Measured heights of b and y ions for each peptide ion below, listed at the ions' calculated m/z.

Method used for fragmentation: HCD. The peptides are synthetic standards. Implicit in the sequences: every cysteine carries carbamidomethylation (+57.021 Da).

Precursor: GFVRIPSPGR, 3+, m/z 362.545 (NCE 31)
441.269 100% y8 2+
329.193 44% y3
460.267 26% b4
513.278 26% y5
391.735 18% y7 2+
175.119 17% y1
416.225 14% y4
573.351 11% b5
232.140 10% y2
165.100 9% y3 2+
626.362 9% y6
205.097 8% b2
257.143 5% y5 2+
230.637 3% b4 2+
335.705 3% b6 2+
757.436 3% b7

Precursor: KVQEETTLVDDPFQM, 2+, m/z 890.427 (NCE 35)
278.117 100% y2
522.238 98% y4
929.494 98% b8
1258.616 98% b11
816.410 58% b7
1028.562 44% b9
614.314 42% b5
150.058 40% y1
485.272 27% b4
1143.589 27% b10
715.362 24% b6
356.229 22% b3
425.185 18% y3

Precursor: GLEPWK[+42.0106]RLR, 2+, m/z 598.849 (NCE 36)
449.275 100% y6 2+
171.113 33% b2
175.119 20% y1
897.542 15% y6
288.203 6% y2
513.796 6% y7 2+
909.494 5% b7
300.155 4% b3
800.489 4% y5
570.338 3% y8 2+
614.410 3% y4
400.748 2% y5 2+
1026.584 1% y7